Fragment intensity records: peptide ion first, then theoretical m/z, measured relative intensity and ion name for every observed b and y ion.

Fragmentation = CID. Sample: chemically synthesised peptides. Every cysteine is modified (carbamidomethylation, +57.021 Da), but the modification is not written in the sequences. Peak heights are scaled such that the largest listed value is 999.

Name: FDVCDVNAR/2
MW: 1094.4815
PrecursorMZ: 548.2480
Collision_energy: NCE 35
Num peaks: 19
175.119 28 y1
230.137 32 y4²⁺
246.156 57 y2
263.103 323 b2
360.199 282 y3
362.171 209 b3
367.666 34 y6²⁺
417.200 799 y7²⁺
459.267 189 y4
474.714 53 y8²⁺
522.202 146 b4
574.294 516 y5
637.229 109 b5
734.325 999 y6
736.297 108 b6
833.393 518 y7
850.340 33 b7
921.377 30 b8
948.420 83 y8

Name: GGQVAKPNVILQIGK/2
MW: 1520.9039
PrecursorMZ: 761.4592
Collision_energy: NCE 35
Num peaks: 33
243.109 81 b3
317.218 72 y3
342.177 65 b4
376.706 19 b8²⁺
413.214 159 b5
426.240 40 b9²⁺
445.277 64 y4
482.782 26 b10²⁺
491.308 72 y9²⁺
539.324 35 b11²⁺
541.309 68 b6
555.356 65 y10²⁺
558.361 139 y5
590.874 71 y11²⁺
603.354 73 b12²⁺
638.362 74 b7
640.408 169 y12²⁺
671.445 111 y6
688.406 97 b14²⁺
704.438 310 y13²⁺
770.513 19 y7
851.473 95 b9
884.556 41 y8
964.557 169 b10
981.609 999 y9
1077.641 122 b11
1109.704 168 y10
1180.741 177 y11
1205.700 117 b12
1279.810 37 y12
1318.784 107 b13
1375.806 86 b14
1407.868 2 y13

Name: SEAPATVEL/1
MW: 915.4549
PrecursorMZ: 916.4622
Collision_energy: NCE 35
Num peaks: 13
261.145 4 y2
288.119 19 b3
360.213 3 y3
385.172 10 b4
456.209 49 b5
461.261 36 y4
532.298 8 y5
557.257 106 b6
629.350 999 y6
656.325 871 b7
700.388 314 y7
785.368 494 b8
829.430 1 y8

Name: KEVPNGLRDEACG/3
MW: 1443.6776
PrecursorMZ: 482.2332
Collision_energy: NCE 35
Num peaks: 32
129.576 1 b2²⁺
179.110 2 b3²⁺
236.070 92 y2
258.145 1 b2
284.658 4 b5²⁺
307.107 14 y3
313.169 5 b6²⁺
354.142 2 y6²⁺
357.213 9 b3
369.711 18 b7²⁺
436.150 11 y4
439.195 9 y8²⁺
454.266 6 b4
496.217 2 y9²⁺
505.275 5 b9²⁺
544.743 11 y10²⁺
551.177 10 y5
568.309 7 b5
569.796 58 b10²⁺
594.277 6 y11²⁺
605.315 999 b11²⁺
625.330 13 b6
658.799 8 y12²⁺
685.330 313 b12²⁺
707.278 16 y6
738.414 1 b7
820.362 2 y7
877.383 1 y8
894.516 1 b8
1009.543 1 b9
1088.479 1 y10
1209.622 1 b11

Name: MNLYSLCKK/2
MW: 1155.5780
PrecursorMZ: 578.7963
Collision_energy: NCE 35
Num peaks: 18
246.091 504 b2
275.208 39 y2
318.181 1 y5²⁺
359.175 292 b3
399.713 16 y6²⁺
435.238 139 y3
456.255 290 y7²⁺
513.276 495 y8²⁺
522.238 56 b4
548.323 137 y4
609.270 23 b5
635.354 655 y5
722.354 26 b6
798.418 999 y6
882.385 17 b7
911.502 605 y7
1010.480 45 b8
1025.545 115 y8

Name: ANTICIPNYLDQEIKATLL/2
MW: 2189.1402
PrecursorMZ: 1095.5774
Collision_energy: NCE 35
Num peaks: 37
346.234 9 y3
400.219 27 b4
417.271 6 y4
545.366 103 y5
560.250 28 b5
572.335 10 y10²⁺
658.450 34 y6
673.334 98 b6
759.414 26 y13²⁺
770.387 20 b7
787.492 46 y7
884.429 58 b8
887.446 26 b15²⁺
895.971 18 y15²⁺
915.551 82 y8
922.964 95 b16²⁺
952.514 35 y16²⁺
973.488 322 b17²⁺
1003.037 25 y17²⁺
1030.030 221 b18²⁺
1030.578 492 y9
1047.493 53 b9
1143.662 111 y10
1160.577 43 b10
1275.604 43 b11
1306.725 40 y11
1403.662 36 b12
1420.768 30 y12
1517.821 999 y13
1532.705 41 b13
1630.905 112 y14
1645.789 105 b14
1773.884 46 b15
1790.936 141 y15
1844.921 27 b16
1904.020 7 y16
1945.969 4 b17

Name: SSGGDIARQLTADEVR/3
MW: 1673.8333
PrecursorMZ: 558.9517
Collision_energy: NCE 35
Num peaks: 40
175.071 46 b2
175.119 46 y1
202.119 1 y3²⁺
232.093 3 b3
259.632 1 y4²⁺
274.187 61 y2
289.114 9 b4
295.151 3 y5²⁺
345.674 30 y6²⁺
372.685 11 b8²⁺
402.217 9 y7²⁺
403.230 31 y3
404.141 44 b5
436.715 60 b9²⁺
466.246 17 y8²⁺
493.257 270 b10²⁺
517.225 76 b6
518.257 147 y4
543.781 163 b11²⁺
544.296 205 y9²⁺
579.815 227 y10²⁺
588.262 14 b7
589.294 284 y5
636.357 89 y11²⁺
636.813 101 b13²⁺
690.342 376 y6
693.870 85 y12²⁺
701.334 38 b14²⁺
722.381 113 y13²⁺
744.363 16 b8
750.868 999 b15²⁺
750.892 999 y14²⁺
794.408 44 y15²⁺
803.426 32 y7
872.422 40 b9
931.484 12 y8
985.506 19 b10
1086.554 2 b11
1087.585 1 y9
1157.591 1 b12

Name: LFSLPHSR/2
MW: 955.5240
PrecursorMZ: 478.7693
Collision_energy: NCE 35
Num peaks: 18
175.119 12 y1
248.635 81 y4²⁺
261.160 240 b2
262.151 70 y2
305.177 9 y5²⁺
348.197 374 b6²⁺
348.693 374 y6²⁺
391.713 6 b7²⁺
399.210 42 y3
422.227 178 y7²⁺
461.276 171 b4
496.263 999 y4
558.329 7 b5
609.347 124 y5
695.388 45 b6
696.379 910 y6
782.420 11 b7
843.447 35 y7

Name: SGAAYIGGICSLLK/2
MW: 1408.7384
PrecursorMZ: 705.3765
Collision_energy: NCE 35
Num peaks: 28
216.098 21 b3
260.197 26 y2
287.135 53 b4
373.281 13 y3
424.239 1 y8²⁺
450.198 190 b5
460.313 75 y4
480.781 10 y9²⁺
562.313 20 y10²⁺
563.282 317 b6
620.304 231 b7
620.344 231 y5
633.350 10 y12²⁺
661.860 5 y13²⁺
677.325 31 b8
733.428 49 y6
790.409 338 b9
790.449 338 y7
847.471 999 y8
950.440 52 b10
960.555 473 y9
1037.472 13 b11
1123.618 165 y10
1150.556 40 b12
1194.655 22 y11
1263.640 81 b13
1265.692 4 y12
1322.714 1 y13

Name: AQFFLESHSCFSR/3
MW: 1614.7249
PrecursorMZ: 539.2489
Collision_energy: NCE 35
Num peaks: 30
175.119 2 y1
200.103 81 b2
205.113 1 y3²⁺
262.151 2 y2
285.129 2 y4²⁺
328.645 4 y5²⁺
347.171 42 b3
397.174 9 y6²⁺
409.219 7 y3
440.690 31 y7²⁺
480.732 2 b8²⁺
494.240 17 b4
505.211 30 y8²⁺
524.248 13 b9²⁺
561.753 55 y9²⁺
569.250 4 y4
604.264 5 b10²⁺
607.324 11 b5
635.288 192 y10²⁺
656.282 5 y5
677.798 5 b11²⁺
708.822 999 y11²⁺
721.314 4 b12²⁺
736.366 9 b6
772.851 2 y12²⁺
793.341 1 y6
823.398 1 b7
880.373 1 y7
960.457 1 b8
1047.489 1 b9